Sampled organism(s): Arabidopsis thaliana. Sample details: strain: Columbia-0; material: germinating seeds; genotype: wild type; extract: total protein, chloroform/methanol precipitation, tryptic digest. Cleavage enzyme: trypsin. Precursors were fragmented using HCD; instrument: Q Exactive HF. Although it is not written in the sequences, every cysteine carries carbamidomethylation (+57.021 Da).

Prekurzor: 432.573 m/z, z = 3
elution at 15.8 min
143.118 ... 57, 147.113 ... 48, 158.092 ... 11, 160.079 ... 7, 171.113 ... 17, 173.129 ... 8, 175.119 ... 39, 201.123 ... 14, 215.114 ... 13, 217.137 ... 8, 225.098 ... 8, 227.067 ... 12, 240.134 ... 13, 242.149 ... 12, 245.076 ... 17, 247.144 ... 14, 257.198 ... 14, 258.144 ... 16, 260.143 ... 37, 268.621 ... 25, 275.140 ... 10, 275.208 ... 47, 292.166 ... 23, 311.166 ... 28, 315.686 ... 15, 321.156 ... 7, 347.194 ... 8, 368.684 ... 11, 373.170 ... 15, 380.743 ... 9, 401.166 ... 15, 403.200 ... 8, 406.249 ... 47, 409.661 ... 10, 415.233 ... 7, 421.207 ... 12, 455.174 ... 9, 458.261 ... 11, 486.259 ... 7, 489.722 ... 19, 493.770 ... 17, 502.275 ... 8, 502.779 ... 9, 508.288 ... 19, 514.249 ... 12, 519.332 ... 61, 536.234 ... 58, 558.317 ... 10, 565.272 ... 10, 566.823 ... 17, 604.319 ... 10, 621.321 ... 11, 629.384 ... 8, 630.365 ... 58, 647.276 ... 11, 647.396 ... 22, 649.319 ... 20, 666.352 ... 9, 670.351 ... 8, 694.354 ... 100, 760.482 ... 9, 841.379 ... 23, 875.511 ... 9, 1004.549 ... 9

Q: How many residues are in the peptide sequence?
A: Number of residues: 10.

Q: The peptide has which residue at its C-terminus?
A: Lysine (K)

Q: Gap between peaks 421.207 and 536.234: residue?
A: Gap of 115.027 observed, consistent with residue mass 115.027 for aspartate (D).

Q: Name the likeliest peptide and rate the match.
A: YKEDIQLMKK (99%)

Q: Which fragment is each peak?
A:
- 147.113: y1
- 275.208: y2
- 406.249: y3
- 519.332: y4
- 647.396: y5
- 760.482: y6
- 380.743: y6²⁺
- 875.511: y7
- 1004.549: y8
- 502.779: y8²⁺
- 566.823: y9²⁺
- 292.166: b2
- 421.207: b3
- 536.234: b4
- 268.621: b4²⁺
- 649.319: b5
- 257.198: y2-H2O
- 630.365: y5-NH3
- 315.686: y5-NH3²⁺
- 493.770: y8-H2O²⁺
- 558.317: y9-NH3²⁺
- 275.140: b2-NH3
- 403.200: b3-H2O
- 621.321: a5
- 227.067: ED-H2O internal
- 240.134: KE-H2O internal
- 242.149: IQ internal
- 245.076: ED internal
- 258.144: KE internal
- 260.143: MK internal
- 373.170: KED internal
- 486.259: KEDI internal

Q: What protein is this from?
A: Beta-glucosidase 19 (BGLU19, Q9LIF9), residues 93 to 102; number of other genes with the same peptide: 1.